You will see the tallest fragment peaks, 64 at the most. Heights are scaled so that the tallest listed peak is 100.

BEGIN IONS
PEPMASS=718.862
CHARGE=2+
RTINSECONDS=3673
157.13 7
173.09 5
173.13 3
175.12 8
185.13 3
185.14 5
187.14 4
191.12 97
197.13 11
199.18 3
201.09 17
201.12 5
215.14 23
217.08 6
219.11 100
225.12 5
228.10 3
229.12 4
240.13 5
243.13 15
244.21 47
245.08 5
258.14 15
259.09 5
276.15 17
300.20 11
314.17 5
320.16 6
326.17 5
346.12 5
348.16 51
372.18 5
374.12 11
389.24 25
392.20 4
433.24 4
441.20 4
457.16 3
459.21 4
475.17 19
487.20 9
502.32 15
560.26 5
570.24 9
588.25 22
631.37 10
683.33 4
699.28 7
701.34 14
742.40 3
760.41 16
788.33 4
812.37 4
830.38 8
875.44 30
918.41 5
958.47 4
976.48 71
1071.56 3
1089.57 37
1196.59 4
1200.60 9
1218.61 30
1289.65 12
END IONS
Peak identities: 276.15 -> y2 +EK, 389.24 -> y3 +I, 502.32 -> y4 +I, 631.37 -> y5 +E, 760.41 -> y6 +E, 875.44 -> y7 +D, 976.48 -> y8 +T, 1089.57 -> y9 +L, 1218.61 -> y10 +E, 1289.65 -> y11 +A, 219.11 -> b2 +FA, 348.16 -> b3 +E, 258.14 -> y2-H2O, 742.40 -> y6-H2O, 958.47 -> y8-H2O, 1071.56 -> y9-H2O, 1200.60 -> y10-H2O, 191.12 -> a2, 320.16 -> a3, 173.09 -> internal-AE-CO, 187.14 -> internal-LT-CO, 197.13 -> internal-LT-H2O, 201.09 -> internal-AE, 215.14 -> internal-LT, 217.08 -> internal-TD, 225.12 -> internal-EL-H2O, 243.13 -> internal-EL, 245.08 -> internal-DE, 259.09 -> internal-EE, 314.17 -> internal-AEL, 346.12 -> internal-TDE, 372.18 -> internal-EEI, 374.12 -> internal-DEE, 459.21 -> internal-ELTD, 475.17 -> internal-TDEE, 487.20 -> internal-DEEI
Putative peptide: FAELTDEEIIEK (99%)
Molecular formula: C64H101N13O24 | Calculated mass: 1435.7082 Da | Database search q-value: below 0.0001 | Observed mass: 1435.709 Da

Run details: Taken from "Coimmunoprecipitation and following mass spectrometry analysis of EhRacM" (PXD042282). Sample source (organism): Entamoeba histolytica HM-1:IMSS. Proteolysis: trypsin. Recorded on Orbitrap Fusion Lumos.